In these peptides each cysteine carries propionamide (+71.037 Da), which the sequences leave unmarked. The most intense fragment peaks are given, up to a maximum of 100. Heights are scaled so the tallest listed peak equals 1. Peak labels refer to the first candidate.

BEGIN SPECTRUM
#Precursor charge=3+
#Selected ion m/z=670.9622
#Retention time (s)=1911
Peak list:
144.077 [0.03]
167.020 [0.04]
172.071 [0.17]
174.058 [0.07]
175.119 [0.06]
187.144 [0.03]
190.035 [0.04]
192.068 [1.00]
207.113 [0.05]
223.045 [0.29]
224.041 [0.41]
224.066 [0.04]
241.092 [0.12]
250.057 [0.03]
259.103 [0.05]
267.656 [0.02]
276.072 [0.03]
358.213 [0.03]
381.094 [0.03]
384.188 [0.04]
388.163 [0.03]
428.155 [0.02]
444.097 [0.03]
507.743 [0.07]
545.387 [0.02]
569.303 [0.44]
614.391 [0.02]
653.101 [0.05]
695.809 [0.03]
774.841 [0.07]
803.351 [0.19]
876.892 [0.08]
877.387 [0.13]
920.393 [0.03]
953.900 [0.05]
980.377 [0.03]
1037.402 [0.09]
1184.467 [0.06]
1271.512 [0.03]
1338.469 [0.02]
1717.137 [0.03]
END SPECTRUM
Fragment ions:
175.119: y1
569.303: y5
507.743: y8++
695.809: y11++
774.841: y13++
803.351: y14++
876.892: y15++
920.393: y16++
172.071: b2
259.103: b3
384.188: y3-NH3
241.092: b3-H2O
388.163: b4-H2O
980.377: b10-NH3
144.077: a2
877.387: y15++ M+1
ID: NGSFGGTFNDCRDPAPER
Confidence: highly likely, 90%
Other possibilities: none
Modifications: only the fixed ones
Formula: C83H123N27O30S
Matched intensity: 38%
Bonds covered: 8 of 17
Neutral mass: 2009.865 Da
Order not fixed by the main ion series: N1-G2, G6-T7, F8-D10, C11-D13, P14-E17

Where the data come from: The origin of the sample is Mus musculus. Experimental condition: strain: NIH-3T3; material: fibroblast cells; treatment: retroviral transduction of ARHGAP36-LAP; time: 24 hours after transduction; medium: DMEM with 10% calf serum; extract: LAP tandem affinity purification (anti-GFP and S-protein beads), on-bead digest. The protease here was trypsin.